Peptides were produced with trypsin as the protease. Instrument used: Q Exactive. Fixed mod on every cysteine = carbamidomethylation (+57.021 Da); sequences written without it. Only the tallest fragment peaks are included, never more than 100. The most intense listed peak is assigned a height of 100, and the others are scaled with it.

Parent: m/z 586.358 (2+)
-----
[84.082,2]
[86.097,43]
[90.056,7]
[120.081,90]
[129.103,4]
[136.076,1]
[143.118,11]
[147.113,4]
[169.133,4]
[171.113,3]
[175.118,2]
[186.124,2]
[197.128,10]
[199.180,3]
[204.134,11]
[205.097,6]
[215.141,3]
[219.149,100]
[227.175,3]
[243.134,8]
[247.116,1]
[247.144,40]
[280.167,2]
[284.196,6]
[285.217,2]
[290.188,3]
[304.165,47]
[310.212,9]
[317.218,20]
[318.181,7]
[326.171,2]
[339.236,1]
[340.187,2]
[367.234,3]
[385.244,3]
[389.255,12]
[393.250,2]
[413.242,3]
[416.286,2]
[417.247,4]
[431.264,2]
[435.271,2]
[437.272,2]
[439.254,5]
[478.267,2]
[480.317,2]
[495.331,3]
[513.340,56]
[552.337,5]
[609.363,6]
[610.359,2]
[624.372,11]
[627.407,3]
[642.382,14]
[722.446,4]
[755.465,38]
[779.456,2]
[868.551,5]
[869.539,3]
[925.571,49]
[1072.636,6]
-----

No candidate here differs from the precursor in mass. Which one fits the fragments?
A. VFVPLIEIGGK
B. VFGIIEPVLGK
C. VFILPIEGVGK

B, VFGIIEPVLGK.

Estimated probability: 99%
Fragment annotation:
m/z 219.149: a2
m/z 120.081: F immonium
m/z 513.340: y5
m/z 925.571: y9
m/z 304.165: b3
m/z 86.097: L/I immonium
m/z 247.144: b2
m/z 755.465: y7
m/z 317.218: y3
m/z 642.382: y6
m/z 389.255: a4
m/z 143.118: internal-GI-CO
m/z 204.134: y2
m/z 624.372: y6-H2O
m/z 197.128: internal-PV
m/z 310.212: internal-PVL
m/z 243.134: internal-IE
m/z 318.181: internal-FGI
m/z 1072.636: y10
m/z 205.097: internal-FG
m/z 284.196: internal-GII
m/z 439.254: internal-IEPV
m/z 868.551: y8
m/z 169.133: internal-PV-CO
m/z 129.103: y1-H2O
m/z 417.247: b4
m/z 147.113: y1
m/z 171.113: internal-GI
m/z 367.234: internal-PVLG
m/z 199.180: internal-II-CO
m/z 413.242: internal-GIIE
m/z 227.175: internal-II
m/z 215.141: internal-IE-CO
m/z 84.082: K-NH3 immonium
m/z 416.286: y4
m/z 340.187: internal-IEP
m/z 326.171: internal-EPV
m/z 431.264: internal-FGII
m/z 186.124: y2-H2O